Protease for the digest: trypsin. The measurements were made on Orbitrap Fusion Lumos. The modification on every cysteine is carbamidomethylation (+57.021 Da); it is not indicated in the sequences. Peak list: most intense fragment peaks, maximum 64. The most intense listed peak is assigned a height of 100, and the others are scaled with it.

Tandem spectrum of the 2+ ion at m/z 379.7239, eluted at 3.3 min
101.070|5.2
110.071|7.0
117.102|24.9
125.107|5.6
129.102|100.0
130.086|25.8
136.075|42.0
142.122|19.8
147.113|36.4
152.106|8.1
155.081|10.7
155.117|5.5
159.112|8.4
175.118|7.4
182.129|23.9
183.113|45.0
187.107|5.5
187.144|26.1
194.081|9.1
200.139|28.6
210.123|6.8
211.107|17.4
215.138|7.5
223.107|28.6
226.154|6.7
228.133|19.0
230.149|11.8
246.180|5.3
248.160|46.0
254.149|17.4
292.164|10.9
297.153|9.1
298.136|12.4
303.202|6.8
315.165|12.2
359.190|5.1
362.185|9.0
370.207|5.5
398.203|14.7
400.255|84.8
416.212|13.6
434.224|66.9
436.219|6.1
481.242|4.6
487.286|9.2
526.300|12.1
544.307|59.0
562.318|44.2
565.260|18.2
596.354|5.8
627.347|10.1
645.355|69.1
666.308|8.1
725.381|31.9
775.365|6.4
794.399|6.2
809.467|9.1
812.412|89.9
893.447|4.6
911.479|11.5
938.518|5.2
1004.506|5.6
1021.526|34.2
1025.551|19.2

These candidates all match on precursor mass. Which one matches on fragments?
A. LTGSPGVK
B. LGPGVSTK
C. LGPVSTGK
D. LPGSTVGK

Answer: A
Matches (b and y ions) = 9 for A, 3 for B, 2 for C and 3 for D.

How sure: confident, 99%
Assigned peaks:
* 147.113 = y_1
* 246.180 = y_2
* 303.202 = y_3
* 400.255 = y_4
* 487.286 = y_5
* 544.307 = y_6
* 645.355 = y_7
* 215.138 = b_2
* 359.190 = b_4
* 129.102 = y_1-H2O
* 130.086 = y_1-NH3
* 526.300 = y_6-H2O
* 627.347 = y_7-H2O
* 254.149 = b_3-H2O
* 187.144 = a_2